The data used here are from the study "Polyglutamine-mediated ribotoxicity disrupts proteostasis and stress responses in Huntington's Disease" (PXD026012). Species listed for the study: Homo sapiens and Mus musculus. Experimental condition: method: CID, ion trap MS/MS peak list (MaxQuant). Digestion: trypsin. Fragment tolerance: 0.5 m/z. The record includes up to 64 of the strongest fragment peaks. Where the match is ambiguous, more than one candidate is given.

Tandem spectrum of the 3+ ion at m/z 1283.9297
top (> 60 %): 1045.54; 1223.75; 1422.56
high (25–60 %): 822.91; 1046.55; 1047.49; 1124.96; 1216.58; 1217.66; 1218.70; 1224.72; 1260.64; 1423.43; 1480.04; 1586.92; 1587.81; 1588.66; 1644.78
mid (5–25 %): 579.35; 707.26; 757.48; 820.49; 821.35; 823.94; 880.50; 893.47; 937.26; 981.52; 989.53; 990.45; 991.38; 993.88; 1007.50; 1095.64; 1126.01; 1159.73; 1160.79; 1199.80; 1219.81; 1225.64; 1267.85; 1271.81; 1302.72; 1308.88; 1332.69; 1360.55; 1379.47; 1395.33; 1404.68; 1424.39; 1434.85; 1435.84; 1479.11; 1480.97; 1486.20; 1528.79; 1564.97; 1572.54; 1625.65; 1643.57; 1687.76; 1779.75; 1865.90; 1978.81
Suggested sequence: SMMQSLSQNPDLAAQMMLNNPLFAGNPQLQEQM(ox)R
Assignment confidence: confident, 99%
Modified residues: oxidation on M33 | Formula: C160H261N47O53S5 | Calculated mass: 3848.7776 Da | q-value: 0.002 | Measured neutral mass: 3848.767 Da | Order not fixed by the main ion series: S1-S5, S7-Q8, P10-L12, A14-Q15, P21-L22, F23-A24, P27-Q28, E31-R34
Fragment matches:
- y8, 1045.54
- y25^2, 1422.56
- y21^2, 1223.75
- y10, 1216.58
- y28^2, 1586.92
- y14^2, 822.91
- y14, 1644.78
- y19^2, 1124.96
- y12 13C, 1435.84
- y12, 1434.85
- b12, 1332.69
- y26^2, 1479.11
- y17^2, 993.88
- y9, 1159.73
- y5, 707.26
- b9-17, 990.45
- y9 13C, 1160.79
- b9, 1007.50
- b18^2 or b9-18, 989.53
- b8, 893.47
- y29^2, 1643.57
- b9-17 13C, 991.38
- y6, 820.49
- b29^2, 1572.54
- b24-18^2, 1308.88
- y16^2, 937.26
- y4, 579.35